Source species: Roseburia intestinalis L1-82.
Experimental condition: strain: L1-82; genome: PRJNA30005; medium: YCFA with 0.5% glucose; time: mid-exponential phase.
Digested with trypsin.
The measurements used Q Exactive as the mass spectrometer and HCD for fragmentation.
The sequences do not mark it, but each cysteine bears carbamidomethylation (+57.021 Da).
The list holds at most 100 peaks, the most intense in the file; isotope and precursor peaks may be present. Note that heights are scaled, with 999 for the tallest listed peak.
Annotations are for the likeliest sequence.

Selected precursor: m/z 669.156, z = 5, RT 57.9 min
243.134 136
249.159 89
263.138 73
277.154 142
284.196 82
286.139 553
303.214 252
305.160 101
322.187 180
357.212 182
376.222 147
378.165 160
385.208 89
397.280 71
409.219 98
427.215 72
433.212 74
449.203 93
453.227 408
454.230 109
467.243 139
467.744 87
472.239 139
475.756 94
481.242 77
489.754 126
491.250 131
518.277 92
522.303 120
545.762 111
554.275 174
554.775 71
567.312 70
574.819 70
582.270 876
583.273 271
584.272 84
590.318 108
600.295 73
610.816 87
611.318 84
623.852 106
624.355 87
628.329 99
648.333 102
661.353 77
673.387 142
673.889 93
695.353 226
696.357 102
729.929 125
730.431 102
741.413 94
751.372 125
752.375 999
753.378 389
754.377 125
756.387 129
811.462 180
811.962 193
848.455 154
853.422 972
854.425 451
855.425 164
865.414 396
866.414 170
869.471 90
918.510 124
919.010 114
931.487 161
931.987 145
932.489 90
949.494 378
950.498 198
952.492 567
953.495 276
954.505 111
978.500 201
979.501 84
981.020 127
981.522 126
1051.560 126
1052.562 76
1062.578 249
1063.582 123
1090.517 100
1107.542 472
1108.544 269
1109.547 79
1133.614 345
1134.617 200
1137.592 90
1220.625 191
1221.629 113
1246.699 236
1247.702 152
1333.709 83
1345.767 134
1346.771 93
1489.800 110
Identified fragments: 322.187 -> y2 +FR; 453.227 -> y3 +M; 582.270 -> y4 +E; 695.353 -> y5 +I; 752.375 -> y6 +G; 853.422 -> y7 +T; 427.215 -> y7 2+; 952.492 -> y8 +V; 1051.560 -> y9 +V; 409.219 -> b4; 522.303 -> b5 +L; 751.372 -> b7 +ND; 865.414 -> b8 +N; 433.212 -> b8 2+; 978.500 -> b9 +L; 489.754 -> b9 2+; 1107.542 -> b10 +E; 554.275 -> b10 2+; 1220.625 -> b11 +I; 610.816 -> b11 2+; 1333.709 -> b12 +L; 1489.800 -> b14 +GV; 931.487 -> b17 2+ +KED; 981.020 -> b18 2+ +V; 305.160 -> y2-NH3; 481.242 -> b9-NH3 2+; 1090.517 -> b10-NH3; 545.762 -> b10-NH3 2+; 1137.592 -> b21-NH3 2+; 950.498 -> a9; 243.134 -> int. LE; 284.196 -> int. ILG; 357.212 -> int. VKE; 472.239 -> int. VKED; 454.230 -> y3 iso1; 554.775 -> b10 2+ iso1; 583.273 -> y4 iso1; 584.272 -> y4 iso2; 611.318 -> b11 2+ iso1; 696.357 -> y5 iso1; 753.378 -> y6 iso1; 754.377 -> y6 iso2; 854.425 -> y7 iso1; 855.425 -> y7 iso2; 866.414 -> b8 iso1; 931.987 -> b17 2+ iso1; 932.489 -> b17 2+ iso2; 953.495 -> y8 iso1; 954.505 -> y8 iso2; 979.501 -> b9 iso1; 981.522 -> b18 2+ iso1; 1052.562 -> y9 iso1; 1108.544 -> b10 iso1; 1109.547 -> b10 iso2; 1221.629 -> b11 iso1
Likeliest peptide: GTLHLNDNLEILGVKEDVQTTVVTGIEMFR
Confidence: 99%
Calculated monoisotopic mass: 3340.7337 Da
Share of listed intensity explained: 64%
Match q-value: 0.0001
From protein: Elongation factor Tu (tuf, C7GG86)
Position in protein: 235-264
Species: Roseburia intestinalis
Stretches of unproven order: G1-H4, N6-D7, G13-V14, K15-D17, Q19-T21, F29-R30
Apparently also in the isolation window: VADVYIVIAITSITEDKR (3+), giving 286.139 -> b3; 303.214 -> y2; 385.208 -> b4; 648.333 -> y5; 661.353 -> b6; 949.494 -> y8; 1062.578 -> y9; 1133.614 -> y10; 1246.699 -> y11; 1345.767 -> y12